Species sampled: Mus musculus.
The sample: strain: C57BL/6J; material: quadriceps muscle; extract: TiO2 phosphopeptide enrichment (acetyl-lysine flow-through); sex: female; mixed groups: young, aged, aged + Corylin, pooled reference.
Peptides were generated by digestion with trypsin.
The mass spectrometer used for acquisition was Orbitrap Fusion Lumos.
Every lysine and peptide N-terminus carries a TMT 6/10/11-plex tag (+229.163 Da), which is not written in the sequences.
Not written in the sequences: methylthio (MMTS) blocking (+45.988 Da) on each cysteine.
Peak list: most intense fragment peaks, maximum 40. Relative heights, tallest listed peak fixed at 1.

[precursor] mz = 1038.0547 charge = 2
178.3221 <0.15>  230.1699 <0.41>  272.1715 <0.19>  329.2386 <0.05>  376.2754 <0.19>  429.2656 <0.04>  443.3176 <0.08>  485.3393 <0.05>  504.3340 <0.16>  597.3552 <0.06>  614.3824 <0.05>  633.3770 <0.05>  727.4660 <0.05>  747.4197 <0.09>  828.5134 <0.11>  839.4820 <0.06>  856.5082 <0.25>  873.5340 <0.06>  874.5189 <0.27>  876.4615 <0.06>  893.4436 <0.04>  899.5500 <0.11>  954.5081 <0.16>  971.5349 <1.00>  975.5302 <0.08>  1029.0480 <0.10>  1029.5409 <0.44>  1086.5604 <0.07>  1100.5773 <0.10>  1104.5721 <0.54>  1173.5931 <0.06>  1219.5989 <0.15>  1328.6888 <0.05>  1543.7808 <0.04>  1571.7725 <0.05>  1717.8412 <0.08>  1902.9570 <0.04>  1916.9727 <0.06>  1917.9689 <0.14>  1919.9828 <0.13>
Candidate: VRELEN[+0.9840]EVENEQK
Est. probability: 99%
Alternative assignments: none in contention
Modified residues: deamidation on N6
Calculated monoisotopic mass: 2074.0948 Da
Precursor error: +0.0 ppm
Share of listed intensity explained: 75%
Species: Mus musculus
Order not fixed by the main ion series: none
Assignments:
178.3221 <0.15>[?]  230.1699 <0.41>[tag ion]  272.1715 <0.19>[?]  329.2386 <0.05>[b1]  376.2754 <0.19>[y1]  429.2656 <0.04>[?]  443.3176 <0.08>[?]  485.3393 <0.05>[b2]  504.3340 <0.16>[y2]  597.3552 <0.06>[b3-NH3]  614.3824 <0.05>[b3]  633.3770 <0.05>[y3]  727.4660 <0.05>[b4]  747.4197 <0.09>[y4]  828.5134 <0.11>[a5]  839.4820 <0.06>[b5-NH3]  856.5082 <0.25>[b5]  873.5340 <0.06>[?]  874.5189 <0.27>[?]  876.4615 <0.06>[y5]  893.4436 <0.04>[?]  899.5500 <0.11>[?]  954.5081 <0.16>[b6-NH3]  971.5349 <1.00>[b6]  975.5302 <0.08>[y6]  1029.0480 <0.10>[parent-H2O++]  1029.5409 <0.44>[parent-NH3++]  1086.5604 <0.07>[y7-H2O]  1100.5773 <0.10>[b7]  1104.5721 <0.54>[y7]  1173.5931 <0.06>[?]  1219.5989 <0.15>[y8]  1328.6888 <0.05>[b9]  1543.7808 <0.04>[a11]  1571.7725 <0.05>[b11]  1717.8412 <0.08>[?]  1902.9570 <0.04>[?]  1916.9727 <0.06>[?]  1917.9689 <0.14>[?]  1919.9828 <0.13>[?]